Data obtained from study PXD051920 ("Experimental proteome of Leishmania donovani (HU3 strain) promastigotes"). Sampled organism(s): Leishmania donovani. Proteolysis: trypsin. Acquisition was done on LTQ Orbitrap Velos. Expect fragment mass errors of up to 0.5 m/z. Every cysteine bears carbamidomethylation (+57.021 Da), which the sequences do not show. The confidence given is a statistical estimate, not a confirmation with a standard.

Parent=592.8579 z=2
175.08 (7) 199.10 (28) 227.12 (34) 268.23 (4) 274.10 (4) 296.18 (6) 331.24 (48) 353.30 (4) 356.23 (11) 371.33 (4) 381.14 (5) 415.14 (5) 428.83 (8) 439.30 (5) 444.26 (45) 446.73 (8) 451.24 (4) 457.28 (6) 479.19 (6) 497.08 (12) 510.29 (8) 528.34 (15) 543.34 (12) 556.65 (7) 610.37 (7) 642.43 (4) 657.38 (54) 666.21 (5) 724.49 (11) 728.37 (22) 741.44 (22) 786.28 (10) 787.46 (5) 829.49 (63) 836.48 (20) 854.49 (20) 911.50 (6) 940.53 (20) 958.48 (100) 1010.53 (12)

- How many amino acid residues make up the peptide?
  11 residues long.

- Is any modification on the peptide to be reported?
  No, none.

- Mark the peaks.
  175.08  y1
199.10  a2
227.12  b2
274.10  y2
331.24  y3
356.23  b3
415.14  y8 2+
439.30  b4-H2O
444.26  y4
457.28  b4
510.29  b5-H2O
528.34  b5
543.34  y5
642.43  b6
657.38  y6
724.49  b7-NH3
728.37  y7
741.44  b7
829.49  y8
836.48  b8-H2O
854.49  b8
911.50  b9
940.53  y9-H2O
958.48  y9
1010.53  b10

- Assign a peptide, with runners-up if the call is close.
  LIETANVIGVR
Estimated probability: 0.99